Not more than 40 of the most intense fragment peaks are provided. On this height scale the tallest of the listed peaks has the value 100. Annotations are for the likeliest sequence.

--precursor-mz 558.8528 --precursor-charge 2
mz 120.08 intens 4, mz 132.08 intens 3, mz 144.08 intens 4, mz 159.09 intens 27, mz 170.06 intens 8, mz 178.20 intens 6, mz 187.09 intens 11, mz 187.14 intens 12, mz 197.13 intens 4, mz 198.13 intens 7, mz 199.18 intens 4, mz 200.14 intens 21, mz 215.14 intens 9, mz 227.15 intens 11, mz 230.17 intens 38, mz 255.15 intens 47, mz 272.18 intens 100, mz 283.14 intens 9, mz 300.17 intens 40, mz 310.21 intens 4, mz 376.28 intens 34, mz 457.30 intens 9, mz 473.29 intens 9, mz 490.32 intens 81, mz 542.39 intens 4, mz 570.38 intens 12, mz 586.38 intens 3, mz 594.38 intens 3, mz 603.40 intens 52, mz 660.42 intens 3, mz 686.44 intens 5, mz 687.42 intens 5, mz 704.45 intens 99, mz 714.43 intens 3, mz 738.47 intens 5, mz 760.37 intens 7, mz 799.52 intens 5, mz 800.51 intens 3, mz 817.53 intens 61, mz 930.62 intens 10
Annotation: 159.09 [Imm-W], 187.14 [IT-28 internal], 197.13 [IT-18 internal], 215.14 [IT internal], 230.17 [whole tag], 272.18 [a2], 300.17 [b2], 376.28 [y1], 457.30 [y6-17^2+], 473.29 [y2-17], 490.32 [y2], 586.38 [y3-17], 603.40 [y3], 686.44 [y4-18], 687.42 [y4-17], 704.45 [y4], 799.52 [y5-18], 800.51 [y5-17], 817.53 [y5], 930.62 [y6]
Sequence: WLITLNK(+229.16)
Confidence: 99%
PTMs: a TMT 6/10/11-plex tag on K7 | Molecular formula: C51[13C]4H90N11[15N]O12 | Precursor mass error: +0.4 ppm | Backbone bonds with an ion: 6 of 6 | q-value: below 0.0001 | Species: Mus musculus | Precursor neutral mass: 1115.691 Da

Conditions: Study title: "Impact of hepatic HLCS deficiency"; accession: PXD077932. The sample was taken from Mus musculus. Digestion was done with trypsin. Data were collected with HCD fragmentation on Orbitrap Fusion Lumos.